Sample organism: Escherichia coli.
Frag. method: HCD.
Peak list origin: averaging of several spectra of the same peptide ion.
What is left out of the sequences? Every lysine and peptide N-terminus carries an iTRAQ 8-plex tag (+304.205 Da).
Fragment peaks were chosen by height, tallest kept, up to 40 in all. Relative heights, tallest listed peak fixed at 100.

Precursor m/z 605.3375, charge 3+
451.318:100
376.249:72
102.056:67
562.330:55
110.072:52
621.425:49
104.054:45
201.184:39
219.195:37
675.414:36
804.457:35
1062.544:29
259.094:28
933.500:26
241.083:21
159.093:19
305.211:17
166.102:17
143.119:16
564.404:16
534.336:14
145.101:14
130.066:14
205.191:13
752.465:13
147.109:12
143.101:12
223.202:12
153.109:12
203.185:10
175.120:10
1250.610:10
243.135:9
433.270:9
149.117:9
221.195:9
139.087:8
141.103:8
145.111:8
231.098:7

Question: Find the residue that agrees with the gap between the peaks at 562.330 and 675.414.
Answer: Taking the difference yields 113.084, in agreement with leucine or isoleucine (L/I), residue mass 113.084.

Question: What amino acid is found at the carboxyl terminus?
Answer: Lysine [K].

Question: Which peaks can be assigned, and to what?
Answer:
  102.056 E immonium
  104.054 M immonium
  159.093 W immonium
  231.098 internal EE-CO
  241.083 internal EE-H2O
  243.135 internal LE
  259.094 internal EE
  305.211 cleaved tag
  376.249 b1+
  451.318 y1+
  534.336 a2+
  562.330 b2+
  564.404 y2+
  621.425 y3+
  675.414 b3+
  752.465 y4+
  804.457 b4+
  933.500 b5+
  1062.544 b6+
  1250.610 b8+

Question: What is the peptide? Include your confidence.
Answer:
#1 AWLEEEMGIK (99%)

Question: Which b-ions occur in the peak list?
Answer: b1, b2, b3, b4, b5, b6 and b8.